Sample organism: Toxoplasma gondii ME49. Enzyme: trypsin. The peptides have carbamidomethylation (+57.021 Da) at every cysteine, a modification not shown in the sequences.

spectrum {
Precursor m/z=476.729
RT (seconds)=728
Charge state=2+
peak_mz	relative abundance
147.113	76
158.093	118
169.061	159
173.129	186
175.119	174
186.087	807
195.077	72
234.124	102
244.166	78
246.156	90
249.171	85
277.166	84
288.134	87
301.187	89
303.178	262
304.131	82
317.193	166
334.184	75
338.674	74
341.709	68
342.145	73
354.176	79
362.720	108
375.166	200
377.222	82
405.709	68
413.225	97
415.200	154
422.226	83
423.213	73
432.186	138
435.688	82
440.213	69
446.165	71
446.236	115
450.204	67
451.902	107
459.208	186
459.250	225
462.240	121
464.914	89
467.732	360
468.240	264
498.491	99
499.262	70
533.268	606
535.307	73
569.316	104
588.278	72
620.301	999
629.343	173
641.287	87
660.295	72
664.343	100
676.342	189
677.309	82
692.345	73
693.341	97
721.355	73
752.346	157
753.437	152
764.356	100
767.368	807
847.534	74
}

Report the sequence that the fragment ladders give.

The precursor at m/z 476.729 with charge 2+ has a neutral mass of 951.443 Da.

y-ion ladder, read starting at the C-terminus, from H2O plus a proton (19.018):
y1 175.119: +156.101 = R
y2 246.156: +71.037 = A
y3 317.193: +71.037 = A
y4 446.236: +129.043 = E
y5 533.268: +87.032 = S
y6 620.301: +87.033 = S
y7 767.368: +147.067 = F
From: last y ion; to: whole peptide (MH+); difference: 185.08 = a gap consistent with A + N, or G + Q

That gives <185.08>FSSEAAR; these steps do not settle the rest.

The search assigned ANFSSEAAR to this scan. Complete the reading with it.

185.08 Da is AN, whose residues add up to 185.080.
Calculated mass 951.441 Da; observed 951.443 Da.

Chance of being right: 99%
Ion assignments:
158.093  a2
169.061  b2-NH3
175.119  y1
186.087  b2
246.156  y2
317.193  y3
446.236  y4
533.268  y5
620.301  y6
767.368  y7